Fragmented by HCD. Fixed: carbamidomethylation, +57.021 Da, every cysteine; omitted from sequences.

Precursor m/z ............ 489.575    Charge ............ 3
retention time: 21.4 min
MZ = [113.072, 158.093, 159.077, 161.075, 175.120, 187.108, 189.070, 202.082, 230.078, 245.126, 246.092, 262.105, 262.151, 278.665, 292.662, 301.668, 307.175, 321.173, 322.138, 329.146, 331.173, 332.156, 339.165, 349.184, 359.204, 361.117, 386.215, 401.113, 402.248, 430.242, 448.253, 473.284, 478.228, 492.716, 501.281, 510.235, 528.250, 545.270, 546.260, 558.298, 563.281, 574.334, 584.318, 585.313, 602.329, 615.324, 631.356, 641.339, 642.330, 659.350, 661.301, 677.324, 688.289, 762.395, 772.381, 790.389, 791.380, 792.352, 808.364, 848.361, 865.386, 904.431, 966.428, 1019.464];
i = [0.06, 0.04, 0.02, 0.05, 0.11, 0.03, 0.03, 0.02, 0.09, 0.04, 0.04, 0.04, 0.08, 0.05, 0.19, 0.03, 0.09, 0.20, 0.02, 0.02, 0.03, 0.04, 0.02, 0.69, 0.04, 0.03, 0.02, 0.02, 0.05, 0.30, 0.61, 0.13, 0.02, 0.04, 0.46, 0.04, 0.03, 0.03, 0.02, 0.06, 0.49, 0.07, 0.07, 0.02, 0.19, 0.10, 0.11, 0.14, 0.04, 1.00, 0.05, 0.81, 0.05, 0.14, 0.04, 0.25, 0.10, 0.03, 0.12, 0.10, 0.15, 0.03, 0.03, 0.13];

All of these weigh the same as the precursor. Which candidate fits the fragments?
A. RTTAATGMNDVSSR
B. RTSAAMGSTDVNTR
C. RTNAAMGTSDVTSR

The answer is A.

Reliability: confident
Ion assignments:
mz,ion
158.093,y1-NH3
159.077,internal-TG
161.075,internal-GM-CO
175.120,y1
187.108,internal-VS
189.070,internal-GM
202.082,internal-ND-CO
230.078,internal-ND
245.126,y2-NH3
246.092,internal-MN
262.151,y2
292.662,b6-H2O++
301.668,b6++
321.173,b7-H2O++
329.146,internal-NDV
331.173,y3-H2O
332.156,y3-NH3
339.165,y6++
349.184,y3
359.204,b3
361.117,internal-MND
402.248,a4
430.242,b4
448.253,y4
473.284,a5
501.281,b5
510.235,b10++
545.270,y5-H2O
546.260,y5-NH3
563.281,y5
574.334,a6
584.318,b6-H2O
602.329,b6
631.356,a7
641.339,b7-H2O
659.350,b7
677.324,y6
762.395,a8
772.381,b8-H2O
790.389,b8
808.364,y7
848.361,y8-NH3
865.386,y8
904.431,b9
966.428,y9
1019.464,b10